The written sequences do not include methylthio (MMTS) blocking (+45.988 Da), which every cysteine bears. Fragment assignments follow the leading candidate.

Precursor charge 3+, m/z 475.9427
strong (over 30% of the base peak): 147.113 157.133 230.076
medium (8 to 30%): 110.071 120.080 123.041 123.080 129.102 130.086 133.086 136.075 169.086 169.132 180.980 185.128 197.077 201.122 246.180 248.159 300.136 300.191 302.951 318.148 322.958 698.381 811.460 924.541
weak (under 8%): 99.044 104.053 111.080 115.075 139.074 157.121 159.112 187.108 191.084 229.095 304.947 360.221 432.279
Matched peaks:
104.05  imm. M
110.07  imm. H
129.10  y(1)-H2O
130.09  y(1)-NH3
147.11  y(1)
157.13  a(2)
159.11  int(SV-CO)
185.13  b(2)
187.11  int(SV)
248.16  y(2)
300.14  int(MSV-H2O)
300.19  int(SVL)
318.15  int(MSV)
432.28  y(4)
698.38  y(6)
811.46  y(7)
924.54  y(8)
Peptide: AIMSVLLHEALTK
Confidence: 0.99
Modifications: none | Calculated monoisotopic mass: 1424.8061 Da | Matched intensity: 52% | Backbone bonds with an ion: 7 of 12 | From protein: U3 small nucleolar RNA-associated protein 20 (UTP20, P35194) | Position in protein: 253-265

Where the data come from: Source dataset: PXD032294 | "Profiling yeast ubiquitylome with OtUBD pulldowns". The analysed material came from Saccharomyces cerevisiae. Recorded for this sample: material: whole cell lysate, affinity pulldown eluate; medium: YPD; time: mid-exponential phase. enzyme=trypsin. What were the spectra measured on? Q Exactive.